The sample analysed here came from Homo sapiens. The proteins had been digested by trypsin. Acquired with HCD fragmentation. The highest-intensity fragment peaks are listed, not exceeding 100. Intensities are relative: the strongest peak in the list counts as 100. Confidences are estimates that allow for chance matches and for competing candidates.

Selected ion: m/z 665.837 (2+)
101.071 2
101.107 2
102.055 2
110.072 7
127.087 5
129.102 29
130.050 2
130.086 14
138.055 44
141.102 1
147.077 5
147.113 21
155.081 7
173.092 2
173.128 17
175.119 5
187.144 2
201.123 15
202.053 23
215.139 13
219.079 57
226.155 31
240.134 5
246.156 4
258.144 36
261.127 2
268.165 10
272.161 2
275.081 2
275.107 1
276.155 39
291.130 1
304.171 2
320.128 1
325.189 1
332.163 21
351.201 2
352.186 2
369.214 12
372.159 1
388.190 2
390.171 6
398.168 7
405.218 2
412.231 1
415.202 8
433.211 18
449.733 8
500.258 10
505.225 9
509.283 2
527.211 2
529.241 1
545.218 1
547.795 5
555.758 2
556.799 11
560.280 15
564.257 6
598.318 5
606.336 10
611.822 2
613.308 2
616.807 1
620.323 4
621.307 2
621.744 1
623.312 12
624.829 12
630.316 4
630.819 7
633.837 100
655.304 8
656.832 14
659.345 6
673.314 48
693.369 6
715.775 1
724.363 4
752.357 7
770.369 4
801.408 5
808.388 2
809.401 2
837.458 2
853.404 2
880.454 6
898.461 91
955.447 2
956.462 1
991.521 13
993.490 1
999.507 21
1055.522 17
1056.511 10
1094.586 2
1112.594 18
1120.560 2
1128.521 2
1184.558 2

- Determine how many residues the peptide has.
  13 residues long.

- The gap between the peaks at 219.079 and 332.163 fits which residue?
  A difference of 113.084 is observed; it matches leucine or isoleucine (L/I), residue mass 113.084.

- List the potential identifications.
  AM(ox)LTPKPAGGDEK (confidence 0.99)

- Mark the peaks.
  101.107: K immonium; 102.055: E immonium; 129.102: y1-H2O; 130.086: y1-NH3; 147.113: y1; 155.081: b2-CH4SO; 187.144: internal LT-CO; 215.139: internal LT; 219.079: b2; 226.155: internal PK; 258.144: y2-H2O; 261.127: internal M(ox)L; 268.165: b3-CH4SO; 276.155: y2; 304.171: a3; 332.163: b3; 369.214: b4-CH4SO; 398.168: internal PAGGD; 405.218: b8-NH3++; 415.202: b4-H2O; 433.211: b4; 449.733: y9++; 500.258: y10++; 505.225: y5; 527.211: internal PAGGDE; 547.795: y11-H2O++; 556.799: y11++; 598.318: y12-CH4SO++; 621.307: y12-H2O++; 630.316: y12++; 633.837: parent-CH4SO++; 655.304: y7-H2O; 656.832: parent-H2O++; 673.314: y7; 801.408: y8; 880.454: y9-H2O; 898.461: y9; 991.521: b11-CH4SO; 999.507: y10; 1055.522: b11; 1094.586: y11-H2O; 1112.594: y11; 1120.560: b12-CH4SO; 1184.558: b12

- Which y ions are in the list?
  y1, y2, y5, y7, y8, y9, y10, y11 and y12.

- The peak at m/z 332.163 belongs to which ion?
  At m/z 332.163 the ion is b3, which denotes the first 3 residues (AML), charge 1+.

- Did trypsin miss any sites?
  No missed sites.